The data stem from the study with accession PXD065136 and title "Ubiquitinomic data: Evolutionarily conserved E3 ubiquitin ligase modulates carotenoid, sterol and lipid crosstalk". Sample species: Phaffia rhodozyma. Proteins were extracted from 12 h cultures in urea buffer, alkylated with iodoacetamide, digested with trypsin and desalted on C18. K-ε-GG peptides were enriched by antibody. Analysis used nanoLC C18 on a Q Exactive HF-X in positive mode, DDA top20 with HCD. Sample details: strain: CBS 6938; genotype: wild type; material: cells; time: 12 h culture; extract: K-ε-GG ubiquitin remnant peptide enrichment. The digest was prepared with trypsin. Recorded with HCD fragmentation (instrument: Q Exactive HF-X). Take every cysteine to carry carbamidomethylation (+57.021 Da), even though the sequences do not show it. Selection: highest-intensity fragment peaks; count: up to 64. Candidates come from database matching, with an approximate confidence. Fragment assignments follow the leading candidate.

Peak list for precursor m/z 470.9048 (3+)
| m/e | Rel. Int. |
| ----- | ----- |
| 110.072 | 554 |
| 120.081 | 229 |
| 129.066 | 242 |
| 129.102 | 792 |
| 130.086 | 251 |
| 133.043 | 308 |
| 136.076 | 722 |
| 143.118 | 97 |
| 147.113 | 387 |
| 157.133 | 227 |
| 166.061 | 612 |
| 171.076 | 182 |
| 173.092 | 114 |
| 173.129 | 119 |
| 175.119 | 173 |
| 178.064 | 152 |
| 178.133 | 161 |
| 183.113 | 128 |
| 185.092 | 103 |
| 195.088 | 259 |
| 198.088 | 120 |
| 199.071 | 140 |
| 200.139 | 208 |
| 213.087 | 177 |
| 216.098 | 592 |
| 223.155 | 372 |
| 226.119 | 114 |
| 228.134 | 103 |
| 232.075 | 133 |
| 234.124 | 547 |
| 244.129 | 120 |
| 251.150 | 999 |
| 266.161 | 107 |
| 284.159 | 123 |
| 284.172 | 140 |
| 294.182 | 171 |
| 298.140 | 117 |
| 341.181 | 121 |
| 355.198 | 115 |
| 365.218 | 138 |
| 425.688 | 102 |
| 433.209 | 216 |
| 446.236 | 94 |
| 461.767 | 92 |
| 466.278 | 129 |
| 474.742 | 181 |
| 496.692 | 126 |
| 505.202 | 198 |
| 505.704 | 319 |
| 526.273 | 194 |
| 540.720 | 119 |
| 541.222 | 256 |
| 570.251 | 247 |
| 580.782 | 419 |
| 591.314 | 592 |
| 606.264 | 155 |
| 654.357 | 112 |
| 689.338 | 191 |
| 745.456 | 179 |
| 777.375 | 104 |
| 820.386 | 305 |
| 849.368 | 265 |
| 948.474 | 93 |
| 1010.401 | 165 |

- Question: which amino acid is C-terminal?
  Lysine, written K.

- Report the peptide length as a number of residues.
  13 residues.

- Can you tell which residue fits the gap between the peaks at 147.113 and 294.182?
  Subtraction gives 147.069, which matches the residue mass of phenylalanine (F) (147.068).

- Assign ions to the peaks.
  y1 147.113; y2 294.182; y3 365.218; y3 2+ 183.113; y9 948.474; y9 2+ 474.742; y11 2+ 580.782; y12 3+ 433.209; b2 251.150; y1-H2O 129.102; y1-NH3 130.086; a2 223.155; internal PEA 298.140; internal PDK 341.181; internal PDKGGD 570.251; imm H 110.072; imm F 120.081

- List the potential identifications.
  LHPDKGGDPEAFK
Certainty: 0.99